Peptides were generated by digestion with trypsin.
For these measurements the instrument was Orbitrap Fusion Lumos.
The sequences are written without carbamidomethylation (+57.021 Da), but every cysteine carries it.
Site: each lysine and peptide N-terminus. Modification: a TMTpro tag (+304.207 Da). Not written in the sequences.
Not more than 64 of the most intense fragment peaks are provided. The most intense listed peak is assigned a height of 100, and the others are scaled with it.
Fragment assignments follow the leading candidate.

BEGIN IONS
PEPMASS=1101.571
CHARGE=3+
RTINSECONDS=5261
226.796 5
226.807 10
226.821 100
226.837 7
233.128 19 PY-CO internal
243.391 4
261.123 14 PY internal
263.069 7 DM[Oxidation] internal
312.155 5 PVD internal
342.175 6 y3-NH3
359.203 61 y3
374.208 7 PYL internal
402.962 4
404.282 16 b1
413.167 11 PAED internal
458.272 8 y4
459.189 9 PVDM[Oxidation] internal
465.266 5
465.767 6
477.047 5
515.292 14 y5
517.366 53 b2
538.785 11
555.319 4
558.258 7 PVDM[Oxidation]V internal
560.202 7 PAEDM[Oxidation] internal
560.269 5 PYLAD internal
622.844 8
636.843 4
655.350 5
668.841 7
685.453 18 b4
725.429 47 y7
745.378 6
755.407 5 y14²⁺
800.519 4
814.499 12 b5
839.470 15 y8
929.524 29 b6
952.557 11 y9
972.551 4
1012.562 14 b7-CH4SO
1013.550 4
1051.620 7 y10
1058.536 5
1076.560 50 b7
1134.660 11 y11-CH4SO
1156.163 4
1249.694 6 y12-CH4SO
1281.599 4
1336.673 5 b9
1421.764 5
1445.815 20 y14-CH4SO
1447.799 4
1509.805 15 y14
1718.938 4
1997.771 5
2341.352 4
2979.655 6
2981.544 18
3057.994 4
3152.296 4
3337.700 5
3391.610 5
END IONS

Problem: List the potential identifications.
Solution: VLPAEDM[Oxidation]PYLADGTPVDM[Oxidation]VLNPLGVPSR (confidence 99%)

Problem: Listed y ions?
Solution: y3, y4, y5, y7, y8, y9, y10 and y14.

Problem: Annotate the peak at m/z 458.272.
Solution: The ion y4 gives the peak at m/z 458.272; it corresponds to the last 4 residues (VPSR), charge 1+.

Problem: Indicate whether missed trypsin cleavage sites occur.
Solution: No site was missed.

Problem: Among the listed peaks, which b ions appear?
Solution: b1, b2, b4, b5, b6, b7 and b9.